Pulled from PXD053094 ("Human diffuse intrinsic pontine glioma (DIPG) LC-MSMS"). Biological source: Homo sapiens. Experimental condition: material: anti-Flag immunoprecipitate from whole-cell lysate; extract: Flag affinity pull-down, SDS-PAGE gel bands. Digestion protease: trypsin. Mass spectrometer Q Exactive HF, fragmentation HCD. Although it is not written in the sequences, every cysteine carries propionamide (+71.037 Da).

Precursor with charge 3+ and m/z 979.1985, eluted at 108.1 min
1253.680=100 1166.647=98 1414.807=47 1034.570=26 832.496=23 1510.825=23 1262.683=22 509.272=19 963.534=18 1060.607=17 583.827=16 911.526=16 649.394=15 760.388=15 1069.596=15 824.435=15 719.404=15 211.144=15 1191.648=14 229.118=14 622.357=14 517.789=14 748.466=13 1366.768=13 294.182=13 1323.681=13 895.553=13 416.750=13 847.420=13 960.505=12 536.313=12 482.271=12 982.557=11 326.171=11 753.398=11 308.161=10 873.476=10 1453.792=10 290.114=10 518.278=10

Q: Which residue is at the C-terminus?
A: Lysine (K).

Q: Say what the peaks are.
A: [(294.182, "y2+"), (649.394, "y5+"), (748.466, "y6+"), (911.526, "y7+"), (982.557, "y8+"), (1069.596, "y9+"), (1166.647, "y10+"), (583.827, "y10++"), (1253.680, "y11+"), (1366.768, "y12+"), (1453.792, "y13+"), (1510.825, "y14+"), (229.118, "b2+"), (326.171, "b3+"), (536.313, "b5+"), (1060.607, "b10+"), (1191.648, "b11+"), (1262.683, "b12+"), (308.161, "b3-H2O+"), (211.144, "internal PL"), (509.272, "internal PLPSN"), (622.357, "internal PSNPIL")]

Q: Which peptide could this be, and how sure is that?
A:
#1 EVPLPSNPILMAYGSISPSAYVLEIFK (99%)